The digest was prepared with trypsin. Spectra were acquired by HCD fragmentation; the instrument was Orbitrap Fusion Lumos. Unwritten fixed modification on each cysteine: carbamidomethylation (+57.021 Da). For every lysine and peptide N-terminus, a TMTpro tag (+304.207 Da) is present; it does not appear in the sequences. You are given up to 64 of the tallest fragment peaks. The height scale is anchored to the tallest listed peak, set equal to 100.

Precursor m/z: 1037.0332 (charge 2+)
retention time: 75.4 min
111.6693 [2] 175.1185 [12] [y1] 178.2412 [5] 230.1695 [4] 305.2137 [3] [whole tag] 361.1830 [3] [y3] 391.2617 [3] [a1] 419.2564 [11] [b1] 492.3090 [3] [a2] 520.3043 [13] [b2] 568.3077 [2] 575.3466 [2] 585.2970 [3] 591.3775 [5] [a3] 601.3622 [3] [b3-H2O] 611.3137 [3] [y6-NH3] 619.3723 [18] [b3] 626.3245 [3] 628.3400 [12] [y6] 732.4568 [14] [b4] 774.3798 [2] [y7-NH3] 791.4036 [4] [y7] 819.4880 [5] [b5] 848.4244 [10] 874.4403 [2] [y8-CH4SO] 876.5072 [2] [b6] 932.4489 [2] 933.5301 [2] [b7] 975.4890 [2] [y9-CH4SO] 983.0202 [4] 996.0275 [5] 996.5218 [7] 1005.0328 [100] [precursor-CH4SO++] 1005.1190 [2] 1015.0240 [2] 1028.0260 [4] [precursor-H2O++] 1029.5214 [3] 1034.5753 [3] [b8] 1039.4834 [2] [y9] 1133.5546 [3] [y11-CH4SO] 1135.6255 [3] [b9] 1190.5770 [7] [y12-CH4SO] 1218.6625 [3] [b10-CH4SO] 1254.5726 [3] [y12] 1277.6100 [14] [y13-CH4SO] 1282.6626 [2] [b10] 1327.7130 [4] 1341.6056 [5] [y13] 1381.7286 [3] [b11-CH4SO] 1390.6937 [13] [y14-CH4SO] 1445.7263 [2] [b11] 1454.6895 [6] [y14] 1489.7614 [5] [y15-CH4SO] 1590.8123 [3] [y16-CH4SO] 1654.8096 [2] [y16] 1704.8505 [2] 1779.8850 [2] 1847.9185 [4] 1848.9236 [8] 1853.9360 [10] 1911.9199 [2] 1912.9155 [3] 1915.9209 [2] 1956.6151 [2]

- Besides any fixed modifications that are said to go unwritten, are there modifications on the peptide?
  Yep: oxidation on M10.

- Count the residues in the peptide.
  17 residues.

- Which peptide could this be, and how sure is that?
  NTVLSGGTTM(ox)YPGIADR, probability 99%